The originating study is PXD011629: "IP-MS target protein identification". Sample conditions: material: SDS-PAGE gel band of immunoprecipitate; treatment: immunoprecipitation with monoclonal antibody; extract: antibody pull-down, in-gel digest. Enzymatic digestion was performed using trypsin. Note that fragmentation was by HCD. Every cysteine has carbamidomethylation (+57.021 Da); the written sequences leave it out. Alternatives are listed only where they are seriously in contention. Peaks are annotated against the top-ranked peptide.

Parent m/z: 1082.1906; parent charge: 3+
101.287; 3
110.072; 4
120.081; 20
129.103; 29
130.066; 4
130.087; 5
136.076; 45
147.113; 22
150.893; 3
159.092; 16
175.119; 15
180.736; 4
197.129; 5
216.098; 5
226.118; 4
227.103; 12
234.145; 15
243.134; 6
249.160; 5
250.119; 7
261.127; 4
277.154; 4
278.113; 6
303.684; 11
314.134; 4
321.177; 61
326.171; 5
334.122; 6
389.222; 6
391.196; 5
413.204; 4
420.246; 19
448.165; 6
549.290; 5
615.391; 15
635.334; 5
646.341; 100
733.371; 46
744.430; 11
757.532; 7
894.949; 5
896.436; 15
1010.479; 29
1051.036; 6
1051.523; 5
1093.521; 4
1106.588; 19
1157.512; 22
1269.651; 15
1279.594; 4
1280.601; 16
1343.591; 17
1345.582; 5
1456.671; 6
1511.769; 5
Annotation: 646.34 [y6], 321.18 [y3], 733.37 [y7], 136.08 [immonium Y], 1010.48 [y9], 129.10 [y1-H2O], 1157.51 [y10], 147.11 [y1], 120.08 [immonium F], 420.25 [y4], 1106.59 [b9], 1343.59 [y11], 159.09 [immonium W], 1269.65 [b10], 615.39 [b5], 234.15 [y2], 896.44 [y8], 227.10 [internal-PE], 744.43 [b6], 250.12 [internal-NY-CO], 243.13 [internal-LE], 1456.67 [y12], 334.12 [internal-WM[+15.9949]], 448.17 [internal-WM[+15.9949]N], 389.22 [b3], 278.11 [internal-NY], 249.16 [internal-YL-CO], 216.10 [internal-SQ], 894.95 [b14++], 326.17 [internal-PEV], 549.29 [y5], 1511.77 [b12], 130.09 [y1-NH3], 635.33 [b10++], 391.20 [internal-NYL], 261.13 [internal-IM[+15.9949]], 1093.52 [y10-CH4SO], 1279.59 [y11-CH4SO], 314.13 [internal-SPE], 413.20 [internal-SPEV], 277.15 [internal-YL]
Leading candidate: KIM[+15.9949]LLEFSQYLENYLWM[+15.9949]NYSPEVSSK, very strong
Mods: oxidation on M3 and oxidation on M17
Elemental formula: C149H222N32O45S2
Monoisotopic mass: 3243.5508 Da
Error: -0.3 ppm
Share of listed intensity explained: 88%
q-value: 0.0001
From protein: RNA helicase aquarius (AQR, O60306)
Protein positions: 63-88
Species: Homo sapiens